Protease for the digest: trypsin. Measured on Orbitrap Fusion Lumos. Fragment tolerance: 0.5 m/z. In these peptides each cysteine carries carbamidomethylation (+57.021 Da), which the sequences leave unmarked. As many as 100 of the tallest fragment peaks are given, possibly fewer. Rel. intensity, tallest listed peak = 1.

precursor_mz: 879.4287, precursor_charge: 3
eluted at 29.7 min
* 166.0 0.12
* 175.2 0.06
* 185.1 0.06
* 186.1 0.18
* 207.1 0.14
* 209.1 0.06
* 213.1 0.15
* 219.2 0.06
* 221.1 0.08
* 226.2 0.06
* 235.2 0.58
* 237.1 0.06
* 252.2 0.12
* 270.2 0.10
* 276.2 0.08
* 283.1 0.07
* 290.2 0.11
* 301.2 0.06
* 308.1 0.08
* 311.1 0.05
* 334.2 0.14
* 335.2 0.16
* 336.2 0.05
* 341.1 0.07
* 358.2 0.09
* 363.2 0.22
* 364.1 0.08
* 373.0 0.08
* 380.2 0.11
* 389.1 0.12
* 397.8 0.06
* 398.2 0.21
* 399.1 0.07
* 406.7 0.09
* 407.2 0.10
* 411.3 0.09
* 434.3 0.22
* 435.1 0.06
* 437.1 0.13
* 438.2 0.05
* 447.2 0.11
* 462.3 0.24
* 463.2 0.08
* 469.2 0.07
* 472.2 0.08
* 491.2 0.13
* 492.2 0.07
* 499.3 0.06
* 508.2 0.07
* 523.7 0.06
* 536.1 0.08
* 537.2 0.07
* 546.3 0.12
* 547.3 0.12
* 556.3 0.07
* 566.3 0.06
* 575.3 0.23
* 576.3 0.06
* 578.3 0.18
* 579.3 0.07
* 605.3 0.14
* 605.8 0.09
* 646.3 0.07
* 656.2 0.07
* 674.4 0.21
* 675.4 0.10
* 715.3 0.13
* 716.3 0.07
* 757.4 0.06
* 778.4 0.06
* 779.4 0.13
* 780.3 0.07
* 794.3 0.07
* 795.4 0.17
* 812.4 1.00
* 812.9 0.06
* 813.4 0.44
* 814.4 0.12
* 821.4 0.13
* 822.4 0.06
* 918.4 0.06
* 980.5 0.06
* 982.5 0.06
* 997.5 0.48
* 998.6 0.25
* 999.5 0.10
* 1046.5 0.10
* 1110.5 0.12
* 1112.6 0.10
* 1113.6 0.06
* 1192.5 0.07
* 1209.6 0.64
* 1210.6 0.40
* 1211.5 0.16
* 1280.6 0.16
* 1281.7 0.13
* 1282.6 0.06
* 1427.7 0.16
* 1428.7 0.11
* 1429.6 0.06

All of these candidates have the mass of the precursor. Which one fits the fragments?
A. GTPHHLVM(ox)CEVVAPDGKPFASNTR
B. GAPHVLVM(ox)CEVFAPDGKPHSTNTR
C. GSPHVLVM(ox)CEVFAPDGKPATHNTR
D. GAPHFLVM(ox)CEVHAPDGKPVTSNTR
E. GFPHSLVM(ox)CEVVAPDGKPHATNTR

B fits best.

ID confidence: 99%
Assignments: {"812.4": "y7", "1209.6": "y11 or b11", "997.5": "y9", "998.6": "y9 iso1", "462.3": "b5", "575.3": "b6", "363.2": "b4", "434.3": "a5", "674.4": "b7", "578.3": "y5", "795.4": "y7-NH3", "335.2": "a4", "1427.7": "y13 or b13", "1280.6": "y12", "605.3": "b11²⁺ or y11²⁺", "491.2": "y4", "1281.7": "y12 iso1", "715.3": "y6", "821.4": "b8", "1110.5": "b10", "1112.6": "y10", "675.4": "b7 iso1", "406.7": "y7²⁺", "411.3": "b8²⁺", "358.2": "y6²⁺", "276.2": "y2", "463.2": "b5 iso1", "794.3": "y7-H2O", "716.3": "y6 iso1", "579.3": "y5 iso1", "822.4": "b8 iso1", "576.3": "b6 iso1", "499.3": "y9²⁺", "1113.6": "y10 iso1", "226.2": "b3", "175.2": "y1", "980.5": "y9-NH3"}